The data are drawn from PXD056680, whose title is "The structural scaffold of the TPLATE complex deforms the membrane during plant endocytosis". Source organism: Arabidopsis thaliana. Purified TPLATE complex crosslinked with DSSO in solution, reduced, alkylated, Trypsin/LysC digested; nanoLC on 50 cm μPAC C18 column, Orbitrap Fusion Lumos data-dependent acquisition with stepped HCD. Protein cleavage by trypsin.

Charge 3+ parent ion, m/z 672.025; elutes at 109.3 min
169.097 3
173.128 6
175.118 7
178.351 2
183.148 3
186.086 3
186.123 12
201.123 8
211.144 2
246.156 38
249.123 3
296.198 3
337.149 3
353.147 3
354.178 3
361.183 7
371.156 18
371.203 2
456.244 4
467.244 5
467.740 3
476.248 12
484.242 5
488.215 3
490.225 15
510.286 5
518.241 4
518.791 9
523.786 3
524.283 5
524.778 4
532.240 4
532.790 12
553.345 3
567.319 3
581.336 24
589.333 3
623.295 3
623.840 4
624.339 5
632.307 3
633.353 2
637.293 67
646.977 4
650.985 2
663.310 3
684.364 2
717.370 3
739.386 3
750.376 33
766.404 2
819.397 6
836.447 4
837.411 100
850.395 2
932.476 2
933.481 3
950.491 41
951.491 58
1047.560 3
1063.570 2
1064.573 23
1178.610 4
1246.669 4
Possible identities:
1. GQK[+57.0215]PLPGTDIISLFEDAR (60%)
2. [+57.0215]-GQKPLPGTDIISLFEDAR (30%)
Positional isomers that this scan does not fully resolve.
Precursor neutral mass: 2013.053 Da
Ions assigned (first sequence): 175.118 is y1; 246.156 is y2; 361.183 is y3; 490.225 is y4; 637.293 is y5; 750.376 is y6; 837.411 is y7; 950.491 is y8; 1063.570 is y9; 1178.610 is y10; 717.370 is y13 2+; 186.086 is b2; 371.203 is b3; 581.336 is b5; 951.491 is b9; 476.248 is b9 2+; 1064.573 is b10; 532.790 is b10 2+; 589.333 is b11 2+; 819.397 is y7-H2O; 932.476 is y8-H2O; 354.178 is b3-NH3; 933.481 is b9-H2O; 467.244 is b9-H2O 2+; 467.740 is b9-NH3 2+; 523.786 is b10-H2O 2+; 524.283 is b10-NH3 2+; 1246.669 is b12-H2O; 623.840 is b12-H2O 2+; 624.339 is b12-NH3 2+; 553.345 is a5; 173.128 is int IS-CO; 183.148 is int PL-CO; 201.123 is int IS; 211.144 is int PL; 371.156 is int PGTD; 484.242 is int PGTDI